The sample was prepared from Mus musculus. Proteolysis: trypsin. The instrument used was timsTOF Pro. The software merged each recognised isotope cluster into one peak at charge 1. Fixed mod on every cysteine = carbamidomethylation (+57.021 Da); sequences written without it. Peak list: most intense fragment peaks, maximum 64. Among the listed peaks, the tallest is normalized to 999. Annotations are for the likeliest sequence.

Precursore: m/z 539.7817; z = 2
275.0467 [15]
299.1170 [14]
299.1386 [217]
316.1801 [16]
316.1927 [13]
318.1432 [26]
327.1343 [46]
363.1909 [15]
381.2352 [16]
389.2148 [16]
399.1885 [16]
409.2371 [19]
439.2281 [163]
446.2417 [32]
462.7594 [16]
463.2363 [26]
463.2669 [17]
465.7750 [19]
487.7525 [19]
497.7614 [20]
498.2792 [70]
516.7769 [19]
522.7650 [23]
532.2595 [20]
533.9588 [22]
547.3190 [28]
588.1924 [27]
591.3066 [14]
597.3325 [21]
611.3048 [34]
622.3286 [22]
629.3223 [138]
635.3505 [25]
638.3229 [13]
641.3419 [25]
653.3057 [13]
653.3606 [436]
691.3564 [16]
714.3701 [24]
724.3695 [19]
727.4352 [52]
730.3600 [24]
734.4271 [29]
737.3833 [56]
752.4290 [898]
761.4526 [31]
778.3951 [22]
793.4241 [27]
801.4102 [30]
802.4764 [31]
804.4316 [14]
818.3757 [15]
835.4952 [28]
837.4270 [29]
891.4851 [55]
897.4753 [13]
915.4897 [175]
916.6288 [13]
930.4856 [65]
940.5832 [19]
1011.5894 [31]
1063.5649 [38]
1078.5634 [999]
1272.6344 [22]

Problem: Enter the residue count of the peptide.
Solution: A total of 7 residues.

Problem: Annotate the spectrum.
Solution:
- y3 +TYR, 439.2281
- y4 +K(hib), 653.3606
- y5 +V, 752.4290
- y6 +Y, 915.4897
- b2 +YY, 327.1343
- y4-H2O, 635.3505
- y5-H2O, 734.4271
- y6-H2O, 897.4753
- b4-H2O, 622.3286
- a2, 299.1386

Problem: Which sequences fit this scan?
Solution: YYVK(hib)TYR, 90%